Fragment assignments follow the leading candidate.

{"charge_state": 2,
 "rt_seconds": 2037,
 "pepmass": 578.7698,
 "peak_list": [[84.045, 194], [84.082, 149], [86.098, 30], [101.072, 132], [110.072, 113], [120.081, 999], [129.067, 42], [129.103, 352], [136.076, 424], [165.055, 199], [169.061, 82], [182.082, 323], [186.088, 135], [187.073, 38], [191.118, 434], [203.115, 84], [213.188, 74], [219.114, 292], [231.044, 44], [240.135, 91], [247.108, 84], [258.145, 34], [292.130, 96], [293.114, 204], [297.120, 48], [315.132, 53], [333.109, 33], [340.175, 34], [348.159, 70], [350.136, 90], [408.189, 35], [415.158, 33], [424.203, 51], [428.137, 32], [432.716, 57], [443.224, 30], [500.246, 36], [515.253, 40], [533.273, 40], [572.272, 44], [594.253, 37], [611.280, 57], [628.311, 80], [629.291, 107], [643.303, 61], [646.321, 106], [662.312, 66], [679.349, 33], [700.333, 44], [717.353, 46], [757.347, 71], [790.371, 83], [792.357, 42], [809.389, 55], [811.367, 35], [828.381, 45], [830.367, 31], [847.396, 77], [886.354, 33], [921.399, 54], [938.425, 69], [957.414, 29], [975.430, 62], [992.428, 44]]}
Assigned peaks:
  182.08 y1
  809.39 y7
  938.43 y8
  219.11 b2
  348.16 b3
  533.27 b5
  662.31 b6
  790.37 b7
  847.40 b8
  424.20 b8^2
  292.13 y2-18
  293.11 y2-17
  350.14 y3-17
  792.36 y7-17
  921.40 y8-17
  992.43 y9-17
  830.37 b8-17
  191.12 a2
  169.06 int(GE-18)
  186.09 int(QG)
  187.07 int(GE)
  240.14 int(EK-18)
  258.15 int(EK)
  297.12 int(GEQ-18)
  315.13 int(GEQ)
  443.22 int(KGEQ)
  84.05 E-18 immonium
  84.08 K-17 immonium
  101.07 Q immonium
  120.08 F immonium
  136.08 Y immonium
Candidate: FAEKGEQGQY
P(correct): 99%
Formula: C51H73N13O18
Theoretical neutral mass: 1155.5197 Da
Precursor error: +4.7 ppm
Explained intensity: 67%
Source protein: Ubiquitin carboxyl-terminal hydrolase 14 (USP14, P54578)
Protein positions: 186-195
Observed mass: 1155.525 Da

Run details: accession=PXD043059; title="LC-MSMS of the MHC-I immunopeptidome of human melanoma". The sample was prepared from Homo sapiens. Recorded for this sample: extract: MHC class I immunoprecipitated peptides. The peptides under study were measured in the absence of a protease digestion step. Instrument = orbitrap.